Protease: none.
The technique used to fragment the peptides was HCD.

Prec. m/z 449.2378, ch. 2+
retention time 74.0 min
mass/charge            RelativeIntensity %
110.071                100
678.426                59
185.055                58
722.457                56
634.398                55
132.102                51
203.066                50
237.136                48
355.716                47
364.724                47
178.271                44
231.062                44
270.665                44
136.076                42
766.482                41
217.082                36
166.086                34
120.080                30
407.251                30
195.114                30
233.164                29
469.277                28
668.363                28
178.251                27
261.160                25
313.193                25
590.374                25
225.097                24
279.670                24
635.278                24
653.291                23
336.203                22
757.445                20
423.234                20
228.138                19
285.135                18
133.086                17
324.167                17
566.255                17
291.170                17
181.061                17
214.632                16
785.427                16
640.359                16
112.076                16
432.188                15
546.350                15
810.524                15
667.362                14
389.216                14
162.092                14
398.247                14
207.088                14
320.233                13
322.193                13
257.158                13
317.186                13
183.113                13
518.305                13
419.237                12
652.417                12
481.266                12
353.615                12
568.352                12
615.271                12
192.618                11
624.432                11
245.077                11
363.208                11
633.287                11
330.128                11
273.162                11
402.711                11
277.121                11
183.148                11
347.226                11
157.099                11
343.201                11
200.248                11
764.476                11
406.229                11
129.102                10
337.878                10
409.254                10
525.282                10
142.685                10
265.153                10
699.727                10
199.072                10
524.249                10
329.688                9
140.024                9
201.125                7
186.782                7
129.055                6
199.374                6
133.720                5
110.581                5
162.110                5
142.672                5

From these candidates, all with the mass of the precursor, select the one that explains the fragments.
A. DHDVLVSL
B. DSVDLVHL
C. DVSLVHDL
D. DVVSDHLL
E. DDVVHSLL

Answer: E (DDVVHSLL). b and y ions that find a matching peak: 1 for A, 2 for B, 1 for C, 2 for D and 7 for E.

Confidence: 0.98
Ion assignments: 110.071 Imm-H; 132.102 y1; 203.066 a2; 231.062 b2; 330.128 b3; 469.277 y4; 566.255 b5; 568.352 y5; 635.278 b6-H2O; 653.291 b6